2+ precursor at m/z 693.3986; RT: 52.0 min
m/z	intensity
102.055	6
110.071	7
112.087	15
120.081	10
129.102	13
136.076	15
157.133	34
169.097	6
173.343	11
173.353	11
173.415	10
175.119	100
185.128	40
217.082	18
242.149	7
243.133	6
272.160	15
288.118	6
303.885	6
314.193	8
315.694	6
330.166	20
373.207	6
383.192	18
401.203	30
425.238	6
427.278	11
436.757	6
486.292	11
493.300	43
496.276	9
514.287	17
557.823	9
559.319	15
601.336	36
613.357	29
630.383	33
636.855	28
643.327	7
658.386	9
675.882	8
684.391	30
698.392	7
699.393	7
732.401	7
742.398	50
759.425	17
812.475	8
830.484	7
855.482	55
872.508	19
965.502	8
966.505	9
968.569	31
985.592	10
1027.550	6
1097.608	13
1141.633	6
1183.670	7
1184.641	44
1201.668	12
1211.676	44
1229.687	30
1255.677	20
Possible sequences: {"LASELLEWIRR": 0.99}
Modifications: none
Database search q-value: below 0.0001
Observed mass: 1384.783 Da
Order not fixed by the main ion series: W8-R10
Fragment assignments:
102.055	6	imm. E
110.071	7	unassigned
112.087	15	imm. R-NH3
120.081	10	unassigned
129.102	13	unassigned
136.076	15	unassigned
157.133	34	a2
169.097	6	unassigned
173.343	11	unassigned
173.353	11	unassigned
173.415	10	unassigned
175.119	100	y1
185.128	40	b2
217.082	18	internal-SE
242.149	7	unassigned
243.133	6	internal-EL
272.160	15	b3
288.118	6	internal-ASE
303.885	6	unassigned
314.193	8	y2-NH3
315.694	6	unassigned
330.166	20	internal-SEL
373.207	6	a4
383.192	18	b4-H2O
401.203	30	b4
425.238	6	unassigned
427.278	11	y3-NH3
436.757	6	y6++
486.292	11	a5
493.300	43	y7++
496.276	9	b5-H2O
514.287	17	b5
557.823	9	y8++
559.319	15	unassigned
601.336	36	y9++
613.357	29	y4-NH3
630.383	33	y4
636.855	28	y10++
643.327	7	unassigned
658.386	9	unassigned
675.882	8	unassigned
684.391	30	precursor-H2O++
698.392	7	unassigned
699.393	7	unassigned
732.401	7	unassigned
742.398	50	y5-NH3
759.425	17	y5
812.475	8	unassigned
830.484	7	unassigned
855.482	55	y6-NH3
872.508	19	y6
965.502	8	unassigned
966.505	9	unassigned
968.569	31	y7-NH3
985.592	10	y7
1027.550	6	unassigned
1097.608	13	y8-NH3
1141.633	6	unassigned
1183.670	7	unassigned
1184.641	44	y9-NH3
1201.668	12	y9
1211.676	44	b10
1229.687	30	unassigned
1255.677	20	y10-NH3

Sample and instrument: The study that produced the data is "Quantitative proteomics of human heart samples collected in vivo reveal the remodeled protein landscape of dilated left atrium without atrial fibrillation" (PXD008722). The sample originates from Homo sapiens. Sample conditions: material: right atrium biopsy; clinical group: mitral valve regurgitation; fraction: 6. Proteins were subjected to digestion with trypsin. Acquired on Q Exactive with HCD.